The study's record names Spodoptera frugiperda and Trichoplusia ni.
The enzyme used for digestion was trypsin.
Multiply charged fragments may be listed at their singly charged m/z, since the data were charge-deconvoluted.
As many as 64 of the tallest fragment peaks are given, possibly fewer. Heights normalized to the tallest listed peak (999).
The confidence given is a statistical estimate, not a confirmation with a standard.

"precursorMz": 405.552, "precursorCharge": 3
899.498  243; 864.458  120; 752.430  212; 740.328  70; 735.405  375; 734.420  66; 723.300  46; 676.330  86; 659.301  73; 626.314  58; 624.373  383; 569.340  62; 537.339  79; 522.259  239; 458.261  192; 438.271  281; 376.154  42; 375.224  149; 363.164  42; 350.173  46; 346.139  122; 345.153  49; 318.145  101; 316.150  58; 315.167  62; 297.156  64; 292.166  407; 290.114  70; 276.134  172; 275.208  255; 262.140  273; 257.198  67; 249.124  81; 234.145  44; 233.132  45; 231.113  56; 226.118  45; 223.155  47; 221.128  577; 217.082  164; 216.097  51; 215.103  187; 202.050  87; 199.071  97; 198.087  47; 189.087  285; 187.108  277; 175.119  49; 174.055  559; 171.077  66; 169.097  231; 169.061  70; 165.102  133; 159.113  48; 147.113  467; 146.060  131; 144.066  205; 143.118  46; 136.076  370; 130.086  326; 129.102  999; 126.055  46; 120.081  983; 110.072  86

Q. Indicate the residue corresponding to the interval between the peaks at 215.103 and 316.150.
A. The separation is 101.047, consistent with threonine (T) at residue mass 101.048.

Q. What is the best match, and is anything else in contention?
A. VDTFQSVYKK
Reliability: 0.99
Also possible: none

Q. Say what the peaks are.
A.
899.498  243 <y(7)>; 864.458  120 <n/a>; 752.430  212 <y(6)>; 740.328  70 <n/a>; 735.405  375 <y(6)-NH3>; 734.420  66 <y(6)-H2O>; 723.300  46 <n/a>; 676.330  86 <n/a>; 659.301  73 <n/a>; 626.314  58 <n/a>; 624.373  383 <y(5)>; 569.340  62 <n/a>; 537.339  79 <y(4)>; 522.259  239 <n/a>; 458.261  192 <n/a>; 438.271  281 <y(3)>; 376.154  42 <n/a>; 375.224  149 <n/a>; 363.164  42 <FQS internal>; 350.173  46 <SVY internal>; 346.139  122 <n/a>; 345.153  49 <FQS-H2O internal>; 318.145  101 <n/a>; 316.150  58 <b(3)>; 315.167  62 <QSV internal>; 297.156  64 <QSV-H2O internal>; 292.166  407 <n/a>; 290.114  70 <n/a>; 276.134  172 <n/a>; 275.208  255 <y(2)>; 262.140  273 <n/a>; 257.198  67 <y(2)-H2O>; 249.124  81 <n/a>; 234.145  44 <n/a>; 233.132  45 <n/a>; 231.113  56 <n/a>; 226.118  45 <n/a>; 223.155  47 <n/a>; 221.128  577 <n/a>; 217.082  164 <n/a>; 216.097  51 <n/a>; 215.103  187 <b(2)>; 202.050  87 <n/a>; 199.071  97 <n/a>; 198.087  47 <n/a>; 189.087  285 <n/a>; 187.108  277 <a(2)>; 175.119  49 <n/a>; 174.055  559 <n/a>; 171.077  66 <n/a>; 169.097  231 <n/a>; 169.061  70 <n/a>; 165.102  133 <n/a>; 159.113  48 <n/a>; 147.113  467 <y(1)>; 146.060  131 <n/a>; 144.066  205 <n/a>; 143.118  46 <n/a>; 136.076  370 <imm. Y>; 130.086  326 <y(1)-NH3>; 129.102  999 <y(1)-H2O>; 126.055  46 <n/a>; 120.081  983 <imm. F>; 110.072  86 <n/a>